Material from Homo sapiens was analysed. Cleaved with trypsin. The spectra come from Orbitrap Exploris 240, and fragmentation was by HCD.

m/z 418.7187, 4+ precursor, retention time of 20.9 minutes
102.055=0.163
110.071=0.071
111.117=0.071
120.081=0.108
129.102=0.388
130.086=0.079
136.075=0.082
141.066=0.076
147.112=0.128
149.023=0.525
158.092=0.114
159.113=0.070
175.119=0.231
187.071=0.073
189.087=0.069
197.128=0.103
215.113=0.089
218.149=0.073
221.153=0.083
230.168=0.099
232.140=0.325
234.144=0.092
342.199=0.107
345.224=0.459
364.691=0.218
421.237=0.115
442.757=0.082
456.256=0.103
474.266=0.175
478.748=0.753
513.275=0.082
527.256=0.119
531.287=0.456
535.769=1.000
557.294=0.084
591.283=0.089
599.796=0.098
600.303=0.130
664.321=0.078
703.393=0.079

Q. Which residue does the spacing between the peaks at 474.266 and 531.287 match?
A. Here the gap is 57.021, a match for glycine (G) with its residue mass of 57.021.

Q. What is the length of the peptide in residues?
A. 15 residues in total.

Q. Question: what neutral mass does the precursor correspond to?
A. 1670.846 Da, found by subtracting 1.00728 from the m/z and multiplying the difference by 4.

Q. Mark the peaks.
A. 102.06 (E immonium) | 158.09 (y1-NH3) | 175.12 (y1) | 187.07 (internal GE) | 215.11 (y2-NH3) | 232.14 (y2) | 345.22 (y3) | 364.69 (b6++) | 421.24 (b7++) | 456.26 (y4-H2O) | 474.27 (y4) | 478.75 (b8++) | 513.28 (y5-H2O) | 527.26 (b9-NH3++) | 531.29 (y5) | 535.77 (b9++) | 591.28 (b11-NH3++) | 599.80 (b11++) | 600.30 (b11++ iso1) | 664.32 (b12++)

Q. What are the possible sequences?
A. RATQRDLDNAGELGR
How sure: 0.99

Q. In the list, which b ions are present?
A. b6, b7, b8, b9, b11 and b12.

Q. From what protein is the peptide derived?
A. DNA-directed RNA polymerase I subunit RPA1 (POLR1A, O95602), residues 1371 to 1385.

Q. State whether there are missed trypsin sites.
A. 2 (after R1 and R5).